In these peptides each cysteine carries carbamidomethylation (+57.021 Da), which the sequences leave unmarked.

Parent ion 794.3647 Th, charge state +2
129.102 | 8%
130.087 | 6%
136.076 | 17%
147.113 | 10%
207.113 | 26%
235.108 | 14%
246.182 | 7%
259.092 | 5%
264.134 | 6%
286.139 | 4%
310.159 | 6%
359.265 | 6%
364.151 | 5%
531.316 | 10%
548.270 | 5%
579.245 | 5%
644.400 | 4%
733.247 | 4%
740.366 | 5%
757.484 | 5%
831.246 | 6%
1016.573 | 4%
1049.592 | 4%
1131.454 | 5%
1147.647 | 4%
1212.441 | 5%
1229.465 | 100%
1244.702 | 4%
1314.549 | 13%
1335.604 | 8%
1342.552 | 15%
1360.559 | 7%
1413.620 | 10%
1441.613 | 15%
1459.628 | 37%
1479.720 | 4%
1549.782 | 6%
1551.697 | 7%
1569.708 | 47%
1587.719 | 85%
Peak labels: 129.102 (y1-H2O) | 130.087 (y1-NH3) | 136.076 (immonium Y) | 147.113 (y1) | 207.113 (a2) | 235.108 (b2) | 246.182 (y2) | 259.092 (int(EE)) | 286.139 (int(LGD)) | 359.265 (y3) | 364.151 (b3) | 531.316 (y5) | 548.270 (y10(2+)) | 644.400 (y6) | 757.484 (y7) | 831.246 (b7) | 1212.441 (b11-NH3) | 1229.465 (b11) | 1314.549 (a12) | 1335.604 (y12-H2O) | 1342.552 (b12) | 1413.620 (a13) | 1441.613 (b13) | 1587.719 (p)
Shortlist:
#1 AYEEANDLLGDIVK plus a calcium ion in place of two protons (+37.947 Da), site not determined (probable, 90%)
Protein's organism: Sordaria macrospora
Precursor neutral mass: 1586.715 Da

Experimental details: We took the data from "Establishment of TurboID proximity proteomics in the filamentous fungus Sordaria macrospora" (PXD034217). The biological source of the sample is Sordaria macrospora. Sample conditions: material: mycelium; medium: Sordaria Westergaard's medium with 50 nM biotin and 40 mg/L arginine; time: 4 days growth; treatment: biotin boost 10 µM, 30 min; extract: biotin affinity purification (Strep-Tactin). The proteins were cleaved with trypsin. The experiment used Q Exactive HF as its mass spectrometer. Charge deconvolution was applied to those fragments whose charge was readable.